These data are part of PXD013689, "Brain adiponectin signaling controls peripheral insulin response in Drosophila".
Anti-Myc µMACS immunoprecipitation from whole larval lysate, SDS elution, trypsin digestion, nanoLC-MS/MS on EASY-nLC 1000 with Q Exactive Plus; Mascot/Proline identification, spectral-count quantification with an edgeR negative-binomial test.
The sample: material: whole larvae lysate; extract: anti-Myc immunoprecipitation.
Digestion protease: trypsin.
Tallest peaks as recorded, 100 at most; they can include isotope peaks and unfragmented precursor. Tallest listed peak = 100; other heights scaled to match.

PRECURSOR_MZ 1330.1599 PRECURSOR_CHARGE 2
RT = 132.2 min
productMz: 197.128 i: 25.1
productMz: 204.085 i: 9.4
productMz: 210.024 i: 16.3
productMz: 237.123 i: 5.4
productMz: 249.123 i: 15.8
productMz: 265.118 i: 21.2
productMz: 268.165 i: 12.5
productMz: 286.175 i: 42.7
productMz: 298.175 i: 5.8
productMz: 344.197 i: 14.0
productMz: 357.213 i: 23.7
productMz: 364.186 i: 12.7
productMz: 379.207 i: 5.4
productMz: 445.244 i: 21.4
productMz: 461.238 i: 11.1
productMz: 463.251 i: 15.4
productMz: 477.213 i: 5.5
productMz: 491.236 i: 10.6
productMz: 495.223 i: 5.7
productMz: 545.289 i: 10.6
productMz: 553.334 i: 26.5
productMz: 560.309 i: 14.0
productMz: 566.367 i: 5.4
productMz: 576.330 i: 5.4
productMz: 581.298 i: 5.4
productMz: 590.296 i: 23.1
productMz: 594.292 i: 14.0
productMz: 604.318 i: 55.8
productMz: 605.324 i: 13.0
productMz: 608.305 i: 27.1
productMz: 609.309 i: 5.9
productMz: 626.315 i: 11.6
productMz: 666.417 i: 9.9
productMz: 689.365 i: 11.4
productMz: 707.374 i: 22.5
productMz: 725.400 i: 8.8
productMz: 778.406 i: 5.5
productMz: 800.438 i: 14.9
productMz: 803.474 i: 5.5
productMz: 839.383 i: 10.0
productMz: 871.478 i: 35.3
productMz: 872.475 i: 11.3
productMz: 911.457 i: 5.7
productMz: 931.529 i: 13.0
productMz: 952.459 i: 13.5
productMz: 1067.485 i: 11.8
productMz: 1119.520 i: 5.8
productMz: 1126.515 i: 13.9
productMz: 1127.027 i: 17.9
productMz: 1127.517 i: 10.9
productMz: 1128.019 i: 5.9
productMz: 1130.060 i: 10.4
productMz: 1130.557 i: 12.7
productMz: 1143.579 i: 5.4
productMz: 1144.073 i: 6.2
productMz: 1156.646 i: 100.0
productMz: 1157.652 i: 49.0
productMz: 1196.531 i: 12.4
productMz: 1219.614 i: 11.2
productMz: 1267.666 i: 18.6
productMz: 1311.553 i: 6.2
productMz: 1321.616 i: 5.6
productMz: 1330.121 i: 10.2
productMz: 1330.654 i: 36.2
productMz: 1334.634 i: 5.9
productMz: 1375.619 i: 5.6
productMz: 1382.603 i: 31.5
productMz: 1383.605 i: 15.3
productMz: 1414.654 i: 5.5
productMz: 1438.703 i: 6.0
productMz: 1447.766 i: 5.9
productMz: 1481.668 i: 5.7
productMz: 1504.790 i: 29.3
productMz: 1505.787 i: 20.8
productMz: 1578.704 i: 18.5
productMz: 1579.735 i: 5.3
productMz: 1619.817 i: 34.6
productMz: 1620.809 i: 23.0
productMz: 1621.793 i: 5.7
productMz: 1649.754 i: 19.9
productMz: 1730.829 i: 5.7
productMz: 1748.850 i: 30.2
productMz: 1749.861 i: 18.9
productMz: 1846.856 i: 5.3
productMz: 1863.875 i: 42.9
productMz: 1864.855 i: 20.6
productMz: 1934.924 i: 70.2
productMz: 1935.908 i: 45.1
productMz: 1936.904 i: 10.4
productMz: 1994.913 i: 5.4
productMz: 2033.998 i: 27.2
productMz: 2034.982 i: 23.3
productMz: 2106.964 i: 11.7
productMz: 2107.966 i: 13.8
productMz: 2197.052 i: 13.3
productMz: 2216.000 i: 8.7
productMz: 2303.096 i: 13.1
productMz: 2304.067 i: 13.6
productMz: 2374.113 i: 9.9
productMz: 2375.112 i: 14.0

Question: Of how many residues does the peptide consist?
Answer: It has 25 residues.

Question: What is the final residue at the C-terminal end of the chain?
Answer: Alanine [A].

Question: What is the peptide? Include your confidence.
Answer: FTITYVADEN[Deamidated]GYQPQGAHLPVAPVA
ID confidence: 99%

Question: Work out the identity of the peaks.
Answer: 197.128 = internal PV, 237.123 = internal TY-CO, 249.123 = b2, 265.118 = internal TY, 268.165 = y3-H2O, 286.175 = y3, 344.197 = b3-H2O, 357.213 = y4, 364.186 = internal TYV, 379.207 = internal GAHL, 445.244 = b4-H2O, 463.251 = b4, 491.236 = internal PQGAH, 553.334 = y6, 604.318 = internal PQGAHL, 605.324 = internal PQGAHL iso1, 608.305 = b5-H2O, 609.309 = b5-H2O iso1, 626.315 = b5, 666.417 = y7, 707.374 = b6-H2O, 778.406 = b7-H2O, 803.474 = y8, 911.457 = b8, 931.529 = y10, 1156.646 = y12, 1157.652 = y12 iso1, 1267.666 = y13-NH3, 1375.619 = b12, 1447.766 = y14, 1504.790 = y15, 1505.787 = y15 iso1, 1619.817 = y16, 1620.809 = y16 iso1, 1730.829 = y17-H2O, 1748.850 = y17, 1749.861 = y17 iso1, 1846.856 = y18-NH3, 1863.875 = y18, 1934.924 = y19, 2033.998 = y20, 2106.964 = b19, 2107.966 = b19 iso1, 2197.052 = y21, 2303.096 = b21, 2374.113 = b22, 2375.112 = b22 iso1

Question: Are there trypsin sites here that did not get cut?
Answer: Zero.